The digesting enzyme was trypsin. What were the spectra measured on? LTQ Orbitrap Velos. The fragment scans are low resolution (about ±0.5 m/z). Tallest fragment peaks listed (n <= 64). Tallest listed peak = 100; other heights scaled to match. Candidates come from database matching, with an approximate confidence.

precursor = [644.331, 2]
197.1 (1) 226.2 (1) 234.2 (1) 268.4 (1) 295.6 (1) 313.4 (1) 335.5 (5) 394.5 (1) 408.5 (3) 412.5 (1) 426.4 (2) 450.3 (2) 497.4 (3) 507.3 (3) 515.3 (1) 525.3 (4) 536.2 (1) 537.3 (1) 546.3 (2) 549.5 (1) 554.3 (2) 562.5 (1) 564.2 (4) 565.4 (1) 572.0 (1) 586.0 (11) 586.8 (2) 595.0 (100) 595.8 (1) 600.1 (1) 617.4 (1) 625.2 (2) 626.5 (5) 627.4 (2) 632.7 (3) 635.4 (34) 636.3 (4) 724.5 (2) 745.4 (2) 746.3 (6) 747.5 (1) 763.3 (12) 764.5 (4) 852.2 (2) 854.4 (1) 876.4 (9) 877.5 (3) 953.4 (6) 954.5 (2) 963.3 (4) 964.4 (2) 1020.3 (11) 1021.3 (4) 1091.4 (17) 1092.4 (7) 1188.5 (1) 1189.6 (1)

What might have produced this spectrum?
#1 VPAGSIQANDTSK, 0.99

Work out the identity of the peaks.
564.2 [y5]; 763.3 [y7 +QA]; 876.4 [y8 +I]; 963.3 [y9 +S]; 1020.3 [y10 +G]; 1091.4 [y11 +A]; 595.0 [y12^2 +P]; 525.3 [b6]; 953.4 [b10]; 746.3 [y7-17]; 586.0 [y12-18^2]; 507.3 [b6-18]; 497.4 [a6]; 565.4 [y5 M+1]; 747.5 [y7-17 M+1]; 764.5 [y7 M+1]; 877.5 [y8 M+1]; 954.5 [b10 M+1]; 964.4 [y9 M+1]; 1021.3 [y10 M+1]; 1092.4 [y11 M+1]